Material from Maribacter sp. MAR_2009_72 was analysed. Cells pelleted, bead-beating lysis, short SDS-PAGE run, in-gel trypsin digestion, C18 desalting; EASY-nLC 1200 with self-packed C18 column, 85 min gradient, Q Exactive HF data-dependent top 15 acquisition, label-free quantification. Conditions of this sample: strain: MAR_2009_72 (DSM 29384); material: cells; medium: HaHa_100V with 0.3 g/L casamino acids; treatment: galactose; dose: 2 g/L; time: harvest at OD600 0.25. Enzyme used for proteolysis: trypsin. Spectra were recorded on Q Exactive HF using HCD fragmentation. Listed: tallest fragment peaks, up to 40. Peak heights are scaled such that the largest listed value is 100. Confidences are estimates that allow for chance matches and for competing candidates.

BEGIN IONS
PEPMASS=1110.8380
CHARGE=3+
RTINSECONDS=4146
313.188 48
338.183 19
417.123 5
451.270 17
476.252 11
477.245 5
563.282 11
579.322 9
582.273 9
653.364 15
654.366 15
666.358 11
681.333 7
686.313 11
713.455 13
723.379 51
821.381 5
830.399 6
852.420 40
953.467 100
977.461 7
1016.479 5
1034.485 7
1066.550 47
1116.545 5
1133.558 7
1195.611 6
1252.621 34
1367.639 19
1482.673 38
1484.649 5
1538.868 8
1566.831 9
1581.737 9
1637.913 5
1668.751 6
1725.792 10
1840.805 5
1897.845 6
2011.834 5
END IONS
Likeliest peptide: NVVYSPSTWVDANGN(+0.98)GSVDDGEITEGSQLYR
Probability: 75%
Not ruled out: NVVYSPSTWVDAN(+0.98)GNGSVDDGEITEGSQLYR (prob. 20%)
Precursor neutral mass: 3329.492 Da
Fragment assignments (first sequence): 313.188 [b3] | 338.183 [y2] | 417.123 [internal-DDGE] | 451.270 [y3] | 476.252 [b4] | 477.245 [y8++] | 563.282 [b5] | 579.322 [y4] | 666.358 [y5] | 686.313 [internal-PSTWVD] | 723.379 [y6] | 830.399 [b8-H2O] | 852.420 [y7] | 953.467 [y8] | 1016.479 [b9-H2O] | 1034.485 [b9] | 1066.550 [y9] | 1116.545 [b10-NH3] | 1133.558 [b10] | 1195.611 [y10] | 1252.621 [y11] | 1367.639 [y12] | 1482.673 [y13] | 1581.737 [y14] | 1668.751 [y15] | 1725.792 [y16] | 1840.805 [y17] | 1897.845 [y18]